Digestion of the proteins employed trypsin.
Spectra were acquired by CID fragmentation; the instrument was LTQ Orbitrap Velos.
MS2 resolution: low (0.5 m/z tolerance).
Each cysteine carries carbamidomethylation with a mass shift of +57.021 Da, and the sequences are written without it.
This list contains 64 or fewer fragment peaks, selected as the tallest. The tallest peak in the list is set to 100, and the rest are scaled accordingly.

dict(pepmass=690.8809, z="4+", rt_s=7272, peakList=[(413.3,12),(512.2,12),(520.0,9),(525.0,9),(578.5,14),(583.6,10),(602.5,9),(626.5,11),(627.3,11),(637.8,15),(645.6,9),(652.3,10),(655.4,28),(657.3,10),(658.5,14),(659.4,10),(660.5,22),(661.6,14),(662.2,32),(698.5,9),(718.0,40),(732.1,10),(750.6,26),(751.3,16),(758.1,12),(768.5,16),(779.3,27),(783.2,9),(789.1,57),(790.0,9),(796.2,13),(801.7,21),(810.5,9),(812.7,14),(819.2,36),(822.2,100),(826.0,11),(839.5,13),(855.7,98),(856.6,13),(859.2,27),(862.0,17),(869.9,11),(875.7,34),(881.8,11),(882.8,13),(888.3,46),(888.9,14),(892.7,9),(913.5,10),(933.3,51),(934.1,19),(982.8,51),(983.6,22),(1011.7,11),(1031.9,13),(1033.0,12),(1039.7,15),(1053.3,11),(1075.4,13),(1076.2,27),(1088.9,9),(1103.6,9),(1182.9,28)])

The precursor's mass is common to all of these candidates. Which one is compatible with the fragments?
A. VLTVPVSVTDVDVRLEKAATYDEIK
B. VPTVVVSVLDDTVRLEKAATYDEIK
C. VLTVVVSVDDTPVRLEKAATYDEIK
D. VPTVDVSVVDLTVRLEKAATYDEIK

D, sequence VPTVDVSVVDLTVRLEKAATYDEIK.

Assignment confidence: 0.99
Ions assigned:
| m/z | ion |
|---|---|
| 512.2 | b5 |
| 520.0 | y9(2+) |
| 698.5 | b7 |
| 768.5 | y6 or y13(2+) |
| 779.3 | b8-H2O |
| 819.2 | y14(2+) |
| 822.2 | y22(3+) |
| 839.5 | y7 |
| 855.7 | y23(3+) |
| 862.0 | b16(2+) |
| 875.7 | y15(2+) |
| 888.3 | y24(3+) |
| 933.3 | y16(2+) |
| 982.8 | y17(2+) |
| 1011.7 | b10 |
| 1182.9 | y21(2+) |